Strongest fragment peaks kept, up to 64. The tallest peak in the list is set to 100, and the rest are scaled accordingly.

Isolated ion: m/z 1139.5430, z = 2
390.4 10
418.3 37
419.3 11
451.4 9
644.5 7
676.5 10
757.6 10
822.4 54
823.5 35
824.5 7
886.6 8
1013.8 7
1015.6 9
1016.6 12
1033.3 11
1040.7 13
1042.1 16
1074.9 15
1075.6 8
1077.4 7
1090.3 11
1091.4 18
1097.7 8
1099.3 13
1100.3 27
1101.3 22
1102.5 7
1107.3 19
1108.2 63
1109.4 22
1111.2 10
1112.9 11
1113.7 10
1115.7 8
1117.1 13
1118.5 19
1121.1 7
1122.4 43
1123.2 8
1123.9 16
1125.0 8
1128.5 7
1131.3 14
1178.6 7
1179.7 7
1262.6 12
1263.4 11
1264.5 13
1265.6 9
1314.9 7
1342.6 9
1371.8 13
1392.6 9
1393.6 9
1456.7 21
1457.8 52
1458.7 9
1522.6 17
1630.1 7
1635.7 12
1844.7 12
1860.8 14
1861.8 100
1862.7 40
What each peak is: 390.4 a(1), 418.3 b(1), 419.3 b(1) 13C, 644.5 b(3), 757.6 b(4), 822.4 y(8), 823.5 y(8) 13C, 886.6 b(5), 1015.6 b(6), 1100.3 y(10), 1101.3 y(10) 13C, 1178.6 b(7), 1392.6 y(12), 1393.6 y(12) 13C, 1456.7 b(9), 1860.8 y(16)
Candidates:
1) (tmtpro)-LPEIEEYYDGNTSSNSR, 0.90
PTMs: a TMTpro tag on the N-terminus | Molecular formula: C91[13C]7H149N23[15N]2O37 | Theoretical neutral mass: 2277.0722 Da | Matched intensity: 27% | Cleavages seen: 7 of 16 | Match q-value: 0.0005 | Protein match: ATP-dependent RNA helicase DDX50 (DDX50, Q9BQ39) | Location: 661-677 | Order not fixed by the main ion series: P2-E3, Y8-D9, G10-R17

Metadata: The sample was prepared from Homo sapiens. Recorded for this sample: strain: HEK293T; material: cultured cells; extract: AHA-labelled newly synthesized proteins, streptavidin enrichment. Digestion of the proteins employed trypsin. Fragmentation by CID; spectra measured on Orbitrap Fusion Lumos. The fragment scans are low resolution (about ±0.5 m/z).